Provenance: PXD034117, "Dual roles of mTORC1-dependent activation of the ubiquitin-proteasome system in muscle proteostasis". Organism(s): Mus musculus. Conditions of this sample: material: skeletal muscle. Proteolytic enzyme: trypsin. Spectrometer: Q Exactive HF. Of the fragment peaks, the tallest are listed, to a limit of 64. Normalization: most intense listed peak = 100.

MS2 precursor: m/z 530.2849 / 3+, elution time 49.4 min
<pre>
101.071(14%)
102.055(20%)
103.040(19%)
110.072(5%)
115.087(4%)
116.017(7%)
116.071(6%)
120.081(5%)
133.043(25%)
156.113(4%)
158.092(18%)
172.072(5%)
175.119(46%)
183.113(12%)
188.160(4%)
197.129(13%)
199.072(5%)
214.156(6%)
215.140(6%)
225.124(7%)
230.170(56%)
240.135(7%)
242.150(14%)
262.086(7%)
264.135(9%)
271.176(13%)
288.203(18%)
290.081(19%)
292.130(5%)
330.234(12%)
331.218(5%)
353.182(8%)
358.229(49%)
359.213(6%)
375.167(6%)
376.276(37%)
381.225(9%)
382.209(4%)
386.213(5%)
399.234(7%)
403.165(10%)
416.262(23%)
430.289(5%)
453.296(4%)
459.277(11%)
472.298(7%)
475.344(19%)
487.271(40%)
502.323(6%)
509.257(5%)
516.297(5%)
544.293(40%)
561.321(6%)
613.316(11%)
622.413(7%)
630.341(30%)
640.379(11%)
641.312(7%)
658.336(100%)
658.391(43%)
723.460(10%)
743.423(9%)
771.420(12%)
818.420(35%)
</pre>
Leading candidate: [+229.1629]-QEGNLC[+57.0215]ELQIR, near certain, 99%
Modifications: a TMT 6/10/11-plex tag on the N-terminus and carbamidomethylation on C6
Elemental formula: C63[13C]4H114N19[15N]O22S
Calculated mass: 1587.8242 Da
Error: +5.5 ppm
Explained intensity: 72%
Precursor neutral mass: 1587.833 Da
Order taken from the database: E7-L8
Fragment annotation: {"175.119": "y1", "288.203": "y2", "416.262": "y3", "658.391": "y5", "818.420": "y6", "358.229": "b1", "487.271": "b2", "544.293": "b3", "658.336": "b4", "771.420": "b5", "158.092": "y1-NH3", "271.176": "y2-NH3", "399.234": "y3-NH3", "640.379": "y5-H2O", "641.312": "b4-NH3", "330.234": "a1", "459.277": "a2", "516.297": "a3", "630.341": "a4", "743.423": "a5", "172.072": "int(GN)", "214.156": "int(LQ-CO)", "242.150": "int(LQ)", "262.086": "int(C[+57.0215]E-CO)", "290.081": "int(C[+57.0215]E)", "403.165": "int(LC[+57.0215]E)", "101.071": "imm Q", "102.055": "imm E", "133.043": "imm C(cam)", "230.170": "whole tag"}